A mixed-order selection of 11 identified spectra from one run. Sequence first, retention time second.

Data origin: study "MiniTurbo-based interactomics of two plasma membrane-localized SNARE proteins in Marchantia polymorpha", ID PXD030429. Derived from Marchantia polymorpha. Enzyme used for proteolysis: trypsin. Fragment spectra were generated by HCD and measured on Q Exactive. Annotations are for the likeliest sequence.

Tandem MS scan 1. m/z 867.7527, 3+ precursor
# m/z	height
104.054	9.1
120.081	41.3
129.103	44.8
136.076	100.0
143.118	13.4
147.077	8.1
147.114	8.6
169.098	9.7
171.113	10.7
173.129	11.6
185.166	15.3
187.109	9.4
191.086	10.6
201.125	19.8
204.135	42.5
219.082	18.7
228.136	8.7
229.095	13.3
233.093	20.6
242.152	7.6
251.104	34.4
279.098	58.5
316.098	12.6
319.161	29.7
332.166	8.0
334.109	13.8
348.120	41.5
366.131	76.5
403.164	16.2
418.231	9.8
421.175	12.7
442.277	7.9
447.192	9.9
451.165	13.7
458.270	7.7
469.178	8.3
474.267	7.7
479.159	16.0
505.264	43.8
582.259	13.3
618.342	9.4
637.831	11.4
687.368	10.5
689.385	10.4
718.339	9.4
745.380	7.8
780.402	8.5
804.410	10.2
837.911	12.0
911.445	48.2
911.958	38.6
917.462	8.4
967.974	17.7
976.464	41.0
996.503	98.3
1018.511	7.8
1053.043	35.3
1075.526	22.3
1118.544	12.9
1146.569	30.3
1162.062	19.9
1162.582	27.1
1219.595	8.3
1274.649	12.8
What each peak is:
y(1)	147.114
y(2)	204.135
y(3)	319.161
y(4)	418.231
y(5)	505.264
y(6)	618.342
y(7)	689.385
y(8)	804.410
y(10)	976.464
y(11)	1075.526
y(12)	1146.569
y(13)	1274.649
y(13)^2	637.831
y(14)^2	687.368
y(16)^2	780.402
y(17)^2	837.911
y(18)^2	911.445
y(20)^2	996.503
y(21)^2	1053.043
y(24)^2	1219.595
b(2)	279.098
b(3)	366.131
y(1)-18	129.103
y(2)-17	187.109
b(3)-18	348.120
b(4)-18	479.159
a(2)	251.104
int. LG-28	143.118
int. LG	171.113
int. IS-28	173.129
int. SM-28	191.086
int. IS	201.125
int. SM	219.082
int. AVG	228.136
int. DSM-18	316.098
int. SML	332.166
int. DSM	334.109
int. DSML	447.192
imm. M	104.054
imm. F	120.081
imm. Y	136.076
Shortlist:
1) YDSMLGIFDADVKAVGDDAISVDGK: 0.99
Recorded at 93.5 min

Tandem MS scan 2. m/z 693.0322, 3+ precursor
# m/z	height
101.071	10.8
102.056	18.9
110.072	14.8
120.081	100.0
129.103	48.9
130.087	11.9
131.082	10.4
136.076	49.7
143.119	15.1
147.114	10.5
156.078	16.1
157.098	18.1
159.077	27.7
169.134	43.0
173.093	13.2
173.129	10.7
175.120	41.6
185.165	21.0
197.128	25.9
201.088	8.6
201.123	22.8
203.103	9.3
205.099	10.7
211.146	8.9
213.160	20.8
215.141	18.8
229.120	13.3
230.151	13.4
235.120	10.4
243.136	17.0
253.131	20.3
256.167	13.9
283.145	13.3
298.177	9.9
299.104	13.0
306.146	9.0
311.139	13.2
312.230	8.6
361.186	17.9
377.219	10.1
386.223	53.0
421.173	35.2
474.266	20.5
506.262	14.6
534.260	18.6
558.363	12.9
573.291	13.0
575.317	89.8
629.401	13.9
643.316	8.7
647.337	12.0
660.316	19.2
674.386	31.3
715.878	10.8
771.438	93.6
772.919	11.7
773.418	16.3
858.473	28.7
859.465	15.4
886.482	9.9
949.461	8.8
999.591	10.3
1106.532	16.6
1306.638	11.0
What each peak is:
y(1)	175.120
y(3)	361.186
y(4)	474.266
y(5)	575.317
y(6)	674.386
y(7)	771.438
y(7)^2	386.223
y(8)	858.473
y(13)^2	715.878
y(16)^2	886.482
b(2)	159.077
b(3)	306.146
b(4)	421.173
b(5)	534.260
b(6)	647.337
b(10)	1106.532
y(7)-18^2	377.219
b(8)-17	859.465
a(2)	131.082
a(5)	506.262
int. PV-28	169.134
int. LS-28	173.129
int. PV	197.128
int. LS	201.123
int. GF	205.099
int. IT	215.141
int. DI	229.120
int. TK	230.151
int. LSP	298.177
imm. F	120.081
Shortlist:
1) TGFDIITKDDLSPVTIADR: 0.99
Recorded at 83.1 min

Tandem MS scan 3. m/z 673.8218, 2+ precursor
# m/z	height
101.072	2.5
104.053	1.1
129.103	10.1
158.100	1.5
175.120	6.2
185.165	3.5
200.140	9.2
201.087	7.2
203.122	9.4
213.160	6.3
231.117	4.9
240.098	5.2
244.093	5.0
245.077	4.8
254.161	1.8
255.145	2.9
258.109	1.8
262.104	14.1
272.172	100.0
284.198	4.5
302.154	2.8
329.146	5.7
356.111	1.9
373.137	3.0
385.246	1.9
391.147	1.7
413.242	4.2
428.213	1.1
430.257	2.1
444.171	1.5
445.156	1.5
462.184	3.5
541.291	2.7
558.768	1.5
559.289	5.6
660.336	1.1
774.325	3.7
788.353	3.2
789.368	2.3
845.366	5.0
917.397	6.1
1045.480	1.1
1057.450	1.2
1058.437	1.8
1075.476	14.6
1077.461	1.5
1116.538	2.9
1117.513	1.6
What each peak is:
y(1)	175.120
y(2)	272.172
y(7)	788.353
y(8)	917.397
y(9)	1045.480
y(10)	1116.538
y(10)^2	558.768
b(2)	231.117
b(3)	302.154
b(5)	559.289
b(6)	660.336
b(10)	1075.476
y(2)-18	254.161
y(2)-17	255.145
b(10)-18	1057.450
b(10)-17	1058.437
a(2)	203.122
int. AK	200.140
int. EN	244.093
imm. M	104.053
Shortlist:
1) MVAKETENGDPR: 0.99
Recorded at 13.1 min

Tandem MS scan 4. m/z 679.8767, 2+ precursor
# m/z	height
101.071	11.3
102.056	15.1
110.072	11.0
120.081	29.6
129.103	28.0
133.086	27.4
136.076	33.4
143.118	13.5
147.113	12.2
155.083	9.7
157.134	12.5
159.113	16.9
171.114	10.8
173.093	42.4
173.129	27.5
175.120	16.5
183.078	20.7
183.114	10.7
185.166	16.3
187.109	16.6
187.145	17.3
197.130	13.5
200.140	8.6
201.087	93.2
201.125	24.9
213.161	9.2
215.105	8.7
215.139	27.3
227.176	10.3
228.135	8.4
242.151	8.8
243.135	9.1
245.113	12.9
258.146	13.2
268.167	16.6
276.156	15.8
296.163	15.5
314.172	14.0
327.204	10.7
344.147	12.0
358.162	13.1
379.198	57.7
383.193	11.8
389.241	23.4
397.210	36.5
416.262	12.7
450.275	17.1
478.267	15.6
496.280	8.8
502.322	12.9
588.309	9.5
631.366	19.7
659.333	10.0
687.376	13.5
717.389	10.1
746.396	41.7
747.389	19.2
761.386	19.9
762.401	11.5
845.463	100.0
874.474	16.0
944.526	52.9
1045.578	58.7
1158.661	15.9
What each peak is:
y(1)	147.113
y(2)	276.156
y(3)	389.241
y(4)	502.322
y(5)	631.366
y(6)	746.396
y(7)	845.463
y(8)	944.526
y(9)	1045.578
y(10)	1158.661
b(2)	201.087
b(3)	314.172
y(1)-18	129.103
y(2)-18	258.146
b(2)-18	183.078
b(3)-18	296.163
b(4)-18	397.210
b(5)-18	496.280
a(1)	102.056
a(2)	173.093
int. TV-28	173.129
int. TV-18	183.114
int. VD-28	187.109
int. LT-28	187.145
int. LT-18	197.130
int. TV	201.125
int. VD	215.105
int. LT	215.139
int. LL	227.176
int. EL	243.135
int. VDE	344.147
int. DEL	358.162
Shortlist:
1) EALTVVDELLEK: 0.99
Recorded at 87.1 min

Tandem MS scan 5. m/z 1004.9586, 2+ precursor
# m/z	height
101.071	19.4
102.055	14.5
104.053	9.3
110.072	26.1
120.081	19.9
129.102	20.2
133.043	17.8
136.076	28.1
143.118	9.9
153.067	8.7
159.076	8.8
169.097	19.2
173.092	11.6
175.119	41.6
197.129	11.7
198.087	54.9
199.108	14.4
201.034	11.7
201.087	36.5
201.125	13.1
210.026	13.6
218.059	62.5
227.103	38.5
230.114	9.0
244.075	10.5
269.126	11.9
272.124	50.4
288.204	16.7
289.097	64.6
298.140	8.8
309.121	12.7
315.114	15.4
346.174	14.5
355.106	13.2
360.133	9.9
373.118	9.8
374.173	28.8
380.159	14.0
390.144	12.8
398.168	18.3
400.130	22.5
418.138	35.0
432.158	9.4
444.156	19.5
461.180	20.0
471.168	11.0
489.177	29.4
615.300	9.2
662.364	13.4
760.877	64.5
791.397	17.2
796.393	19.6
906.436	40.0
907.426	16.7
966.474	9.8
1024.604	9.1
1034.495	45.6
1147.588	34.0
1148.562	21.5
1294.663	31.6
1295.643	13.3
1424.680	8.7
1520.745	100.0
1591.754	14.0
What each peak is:
y(1)	175.119
y(2)	288.204
y(5)	662.364
y(7)	906.436
y(8)	1034.495
y(9)	1147.588
y(10)	1294.663
y(12)	1520.745
y(12)^2	760.877
y(13)^2	796.393
b(2)	218.059
b(3)	289.097
b(4)	418.138
b(5)	489.177
b(4)-18	400.130
b(5)-18	471.168
a(4)	390.144
a(5)	461.180
int. AP	169.097
int. AE-28	173.092
int. PE-28	199.108
int. AE	201.087
int. PE	227.103
int. AEA	272.124
int. EAP	298.140
int. PEF	374.173
int. C[Carbamidomethyl]AEA	432.158
imm. Q	101.071
imm. E	102.055
imm. F	120.081
imm. C(cam)	133.043
Shortlist:
1) GC[Carbamidomethyl]AEAPEFLQDEC[Carbamidomethyl]TLLR: 0.99
Recorded at 82.3 min

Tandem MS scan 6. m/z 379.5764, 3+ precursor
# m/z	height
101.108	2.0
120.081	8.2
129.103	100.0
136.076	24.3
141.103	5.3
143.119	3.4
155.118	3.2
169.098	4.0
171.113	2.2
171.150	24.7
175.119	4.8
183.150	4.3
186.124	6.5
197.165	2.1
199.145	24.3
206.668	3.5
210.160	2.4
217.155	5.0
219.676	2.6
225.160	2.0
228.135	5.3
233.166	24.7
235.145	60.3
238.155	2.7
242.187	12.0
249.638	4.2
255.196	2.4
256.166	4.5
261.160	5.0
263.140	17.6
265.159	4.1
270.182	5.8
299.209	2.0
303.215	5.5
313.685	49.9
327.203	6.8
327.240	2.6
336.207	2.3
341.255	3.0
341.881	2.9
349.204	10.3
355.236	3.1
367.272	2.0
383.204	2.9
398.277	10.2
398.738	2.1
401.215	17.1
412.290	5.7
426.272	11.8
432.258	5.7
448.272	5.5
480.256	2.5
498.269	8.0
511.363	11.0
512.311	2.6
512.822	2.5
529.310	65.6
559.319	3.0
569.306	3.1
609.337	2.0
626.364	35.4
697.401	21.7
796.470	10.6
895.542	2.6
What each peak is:
y(2)	303.215
y(3)	432.258
y(4)	529.310
y(4)^2	265.159
y(5)	626.364
y(5)^2	313.685
y(6)	697.401
y(6)^2	349.204
y(7)	796.470
y(7)^2	398.738
y(8)	895.542
y(8)^2	448.272
y(9)^3	341.881
b(2)	242.187
b(3)	341.255
b(5)	511.363
y(1)-18	129.103
y(5)-17	609.337
b(2)-17	225.160
int. VVA	270.182
int. KVV	327.240
int. PER	383.204
int. KVVA	398.277
int. PPER	480.256
imm. K	101.108
Shortlist:
1) IKVVAPPERK: 0.99
Recorded at 24.7 min

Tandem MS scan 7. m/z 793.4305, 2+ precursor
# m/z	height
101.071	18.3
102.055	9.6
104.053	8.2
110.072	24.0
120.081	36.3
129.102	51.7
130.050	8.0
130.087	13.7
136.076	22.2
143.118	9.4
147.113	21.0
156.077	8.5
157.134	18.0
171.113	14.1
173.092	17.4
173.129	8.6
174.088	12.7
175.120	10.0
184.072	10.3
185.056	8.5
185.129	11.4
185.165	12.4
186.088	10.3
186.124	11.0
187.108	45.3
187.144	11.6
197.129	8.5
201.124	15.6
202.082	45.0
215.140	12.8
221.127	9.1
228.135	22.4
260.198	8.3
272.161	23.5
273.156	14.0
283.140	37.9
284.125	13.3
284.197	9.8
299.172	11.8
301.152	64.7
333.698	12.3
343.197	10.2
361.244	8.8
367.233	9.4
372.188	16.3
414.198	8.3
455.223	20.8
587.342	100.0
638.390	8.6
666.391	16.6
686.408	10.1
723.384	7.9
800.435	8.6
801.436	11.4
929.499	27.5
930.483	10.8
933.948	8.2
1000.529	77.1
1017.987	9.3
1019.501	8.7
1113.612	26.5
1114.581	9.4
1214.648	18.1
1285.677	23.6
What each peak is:
y(1)	147.113
y(2)	260.198
y(3)	361.244
y(5)	587.342
y(6)	686.408
y(7)	800.435
y(8)	929.499
y(9)	1000.529
y(10)	1113.612
y(11)	1214.648
y(12)	1285.677
b(2)	202.082
b(3)	301.152
b(4)	372.188
y(1)-18	129.102
y(1)-17	130.087
b(2)-18	184.072
b(2)-17	185.056
b(3)-18	283.140
b(3)-17	284.125
b(5)-18	455.223
a(2)	174.088
a(3)	273.156
int. VA-28	143.118
int. IA-28	157.134
int. VA	171.113
int. AT	173.092
int. IA	185.129
int. SV	187.108
int. TI-28	187.144
int. VP	197.129
int. TI	215.140
int. VAT	272.161
int. AENV	414.198
imm. E	102.055
Shortlist:
1) NSVATIAENVPETLK: 0.90
Recorded at 73.8 min

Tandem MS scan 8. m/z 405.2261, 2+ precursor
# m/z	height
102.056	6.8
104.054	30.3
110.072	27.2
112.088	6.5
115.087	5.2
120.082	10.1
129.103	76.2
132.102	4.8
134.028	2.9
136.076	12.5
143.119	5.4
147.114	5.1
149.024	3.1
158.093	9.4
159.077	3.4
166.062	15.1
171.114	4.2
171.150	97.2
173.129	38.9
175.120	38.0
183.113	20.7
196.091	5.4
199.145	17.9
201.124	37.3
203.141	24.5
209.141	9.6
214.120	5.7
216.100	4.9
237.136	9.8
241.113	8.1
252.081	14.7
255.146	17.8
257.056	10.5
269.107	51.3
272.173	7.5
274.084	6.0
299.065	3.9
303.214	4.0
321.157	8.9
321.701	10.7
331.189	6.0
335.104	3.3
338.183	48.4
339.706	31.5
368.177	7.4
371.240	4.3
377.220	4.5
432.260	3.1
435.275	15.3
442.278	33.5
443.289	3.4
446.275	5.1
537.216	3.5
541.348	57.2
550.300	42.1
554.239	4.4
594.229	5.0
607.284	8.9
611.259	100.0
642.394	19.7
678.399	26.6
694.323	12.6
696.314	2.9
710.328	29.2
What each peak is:
y(1)	175.120
y(2)	272.173
y(3)	371.240
y(4)	442.278
y(5)	541.348
y(6)	678.399
y(6)^2	339.706
b(2)	269.107
b(3)	368.177
y(1)-17	158.093
y(2)-17	255.146
y(6)-17^2	331.189
a(2)	241.113
imm. M	104.054
imm. H	110.072
imm. R-17	112.088
Shortlist:
1) MHVAVPR: 0.99
Recorded at 28.2 min

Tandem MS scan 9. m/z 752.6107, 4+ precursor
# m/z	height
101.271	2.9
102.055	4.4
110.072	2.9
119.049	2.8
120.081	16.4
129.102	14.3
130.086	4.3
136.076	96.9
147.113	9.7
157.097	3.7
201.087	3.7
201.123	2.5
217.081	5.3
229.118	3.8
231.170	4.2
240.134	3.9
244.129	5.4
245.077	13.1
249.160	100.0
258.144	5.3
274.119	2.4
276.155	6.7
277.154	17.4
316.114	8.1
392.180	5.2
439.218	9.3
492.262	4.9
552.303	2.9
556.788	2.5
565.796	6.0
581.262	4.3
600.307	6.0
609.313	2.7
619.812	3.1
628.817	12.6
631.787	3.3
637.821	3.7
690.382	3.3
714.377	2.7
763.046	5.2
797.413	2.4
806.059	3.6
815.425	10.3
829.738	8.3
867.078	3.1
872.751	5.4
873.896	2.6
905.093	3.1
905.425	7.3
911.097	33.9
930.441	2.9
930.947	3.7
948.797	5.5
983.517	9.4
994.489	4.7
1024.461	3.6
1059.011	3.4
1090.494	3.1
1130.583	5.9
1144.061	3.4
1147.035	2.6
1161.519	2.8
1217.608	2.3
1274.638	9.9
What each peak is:
y(1)	147.113
y(2)	276.155
y(3)	439.218
y(4)	552.303
y(8)	1024.461
y(9)	1161.519
y(9)^2	581.262
y(10)^2	631.787
y(14)^2	873.896
y(15)^2	930.441
y(16)^2	994.489
y(17)^2	1059.011
y(19)^2	1144.061
y(19)^3	763.046
y(20)^3	806.059
y(21)^3	829.738
y(22)^3	872.751
y(23)^3	911.097
y(24)^3	948.797
b(2)	277.154
b(3)	392.180
y(1)-18	129.102
y(1)-17	130.086
y(2)-18	258.144
a(2)	249.160
int. EA	201.087
int. ID-28	201.123
int. DE-28	217.081
int. ID	229.118
int. DE	245.077
int. DEA	316.114
imm. E	102.055
imm. H	110.072
imm. Y	136.076
y(15)^2 M+1	930.947
Shortlist:
1) YIDEAEGLEKIENLQTHDNNEIYEK: 0.99
Recorded at 76.5 min

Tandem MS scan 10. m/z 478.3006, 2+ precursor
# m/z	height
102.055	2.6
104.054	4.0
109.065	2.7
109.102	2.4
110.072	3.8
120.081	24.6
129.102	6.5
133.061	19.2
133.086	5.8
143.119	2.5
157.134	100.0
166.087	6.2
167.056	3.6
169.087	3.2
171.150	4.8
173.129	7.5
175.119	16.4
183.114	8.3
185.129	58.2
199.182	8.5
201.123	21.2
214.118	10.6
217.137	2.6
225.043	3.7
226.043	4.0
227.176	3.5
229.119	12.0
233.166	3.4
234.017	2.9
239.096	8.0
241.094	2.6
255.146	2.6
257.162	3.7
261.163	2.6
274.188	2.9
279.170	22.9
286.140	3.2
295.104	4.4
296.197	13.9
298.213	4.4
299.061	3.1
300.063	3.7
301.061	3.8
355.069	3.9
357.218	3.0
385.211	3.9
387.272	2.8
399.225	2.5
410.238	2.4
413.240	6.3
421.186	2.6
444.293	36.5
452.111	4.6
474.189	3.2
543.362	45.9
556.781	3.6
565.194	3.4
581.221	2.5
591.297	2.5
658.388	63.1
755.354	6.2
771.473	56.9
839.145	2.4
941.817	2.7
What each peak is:
y(1)	175.119
y(2)	274.188
y(3)	387.272
y(4)	444.293
y(5)	543.362
y(6)	658.388
y(7)	771.473
b(2)	185.129
b(3)	298.213
b(4)	413.240
y(2)-17	257.162
a(2)	157.134
int. LL-28	199.182
int. LD-28	201.123
int. LL	227.176
int. LD	229.119
int. LDVG	385.211
Shortlist:
1) ALLDVGLVR: 0.99
Recorded at 75.0 min

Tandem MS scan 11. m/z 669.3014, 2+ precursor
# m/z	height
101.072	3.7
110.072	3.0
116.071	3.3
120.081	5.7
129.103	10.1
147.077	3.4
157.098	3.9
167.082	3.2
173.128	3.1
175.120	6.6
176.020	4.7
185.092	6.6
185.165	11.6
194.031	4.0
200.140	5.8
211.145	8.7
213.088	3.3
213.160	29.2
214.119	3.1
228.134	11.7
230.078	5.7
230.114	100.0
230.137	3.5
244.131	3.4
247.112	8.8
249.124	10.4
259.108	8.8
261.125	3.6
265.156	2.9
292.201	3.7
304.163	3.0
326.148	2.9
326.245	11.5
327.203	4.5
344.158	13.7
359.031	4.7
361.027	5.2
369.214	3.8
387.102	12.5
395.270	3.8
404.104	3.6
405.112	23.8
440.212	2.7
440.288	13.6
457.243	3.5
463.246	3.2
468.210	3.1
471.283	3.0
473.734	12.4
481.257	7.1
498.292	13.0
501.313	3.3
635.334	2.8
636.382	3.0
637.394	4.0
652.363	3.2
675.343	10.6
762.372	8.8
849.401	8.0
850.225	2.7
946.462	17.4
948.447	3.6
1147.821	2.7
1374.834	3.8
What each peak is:
y(1)	175.120
y(2)	304.163
y(6)	675.343
y(7)	762.372
y(8)	849.401
y(9)	946.462
y(9)^2	473.734
b(2)-18	259.108
a(2)	249.124
imm. Q	101.072
imm. F	120.081
Shortlist:
1) EFDPSSGSQVER: 0.99
Recorded at 34.5 min